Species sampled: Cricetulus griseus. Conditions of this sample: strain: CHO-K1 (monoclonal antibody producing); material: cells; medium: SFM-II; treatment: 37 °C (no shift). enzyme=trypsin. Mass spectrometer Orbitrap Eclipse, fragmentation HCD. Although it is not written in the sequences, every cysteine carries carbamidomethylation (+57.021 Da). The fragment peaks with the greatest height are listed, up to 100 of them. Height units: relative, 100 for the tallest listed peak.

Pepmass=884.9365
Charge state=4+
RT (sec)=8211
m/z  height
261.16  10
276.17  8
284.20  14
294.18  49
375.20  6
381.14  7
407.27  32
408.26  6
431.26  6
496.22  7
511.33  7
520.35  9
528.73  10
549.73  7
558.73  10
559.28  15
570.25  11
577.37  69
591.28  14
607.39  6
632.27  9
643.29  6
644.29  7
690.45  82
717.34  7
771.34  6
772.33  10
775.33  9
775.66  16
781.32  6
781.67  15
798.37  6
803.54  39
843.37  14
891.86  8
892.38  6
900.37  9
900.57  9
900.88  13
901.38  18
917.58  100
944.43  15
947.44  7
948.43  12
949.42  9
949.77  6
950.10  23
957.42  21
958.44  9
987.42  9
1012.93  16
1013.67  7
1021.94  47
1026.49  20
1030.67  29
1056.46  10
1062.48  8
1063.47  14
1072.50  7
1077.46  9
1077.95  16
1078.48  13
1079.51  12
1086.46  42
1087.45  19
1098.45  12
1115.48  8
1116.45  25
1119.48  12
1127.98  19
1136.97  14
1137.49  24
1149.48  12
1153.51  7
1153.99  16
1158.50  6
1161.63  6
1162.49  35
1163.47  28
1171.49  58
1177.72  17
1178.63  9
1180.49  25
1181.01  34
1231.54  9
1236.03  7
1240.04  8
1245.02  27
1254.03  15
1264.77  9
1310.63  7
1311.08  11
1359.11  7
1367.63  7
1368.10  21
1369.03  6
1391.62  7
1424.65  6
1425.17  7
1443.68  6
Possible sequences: {"EATGHFQESEPFSHTDLEETSFLNLLGIIFK": "very strong, 99%"}
Elemental formula: C161H238N38O52
Calculated monoisotopic mass: 3535.7147 Da
Cleavages seen: 20 of 30
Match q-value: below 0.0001
Measured neutral mass: 3535.717 Da
Order taken from the database: E1-H5, E8-S9, P11-T15, F30-K31
Assignments: 261.16 (int FL), 276.17 (y2-H2O+), 284.20 (int LLG), 294.18 (y2+), 375.20 (int FLN), 407.27 (y3+), 431.26 (int GIIF), 496.22 (b5+), 520.35 (y4+), 549.73 (b10-H2O++), 558.73 (b10++), 577.37 (y5+), 643.29 (b6+), 690.45 (y6+), 771.34 (b7+), 803.54 (y7+), 843.37 (b15++), 891.86 (b16-H2O++), 900.57 (y8-NH3+), 900.88 (b16++), 901.38 (b16++ isotope), 917.58 (y8+), 948.43 (b17-H2O++), 949.77 (b25+++), 957.42 (b17++), 987.42 (b9+), 1012.93 (b18-H2O++), 1021.94 (b18++), 1030.67 (y9+), 1077.46 (b19-H2O++), 1077.95 (b19-NH3++), 1086.46 (b19++), 1098.45 (b10-H2O+), 1116.45 (b10+), 1127.98 (b20-H2O++), 1136.97 (b20++), 1171.49 (b21-H2O++), 1177.72 (y10+), 1180.49 (b21++), 1245.02 (b22-H2O++), 1254.03 (b22++), 1264.77 (y11+), 1359.11 (b24-NH3++)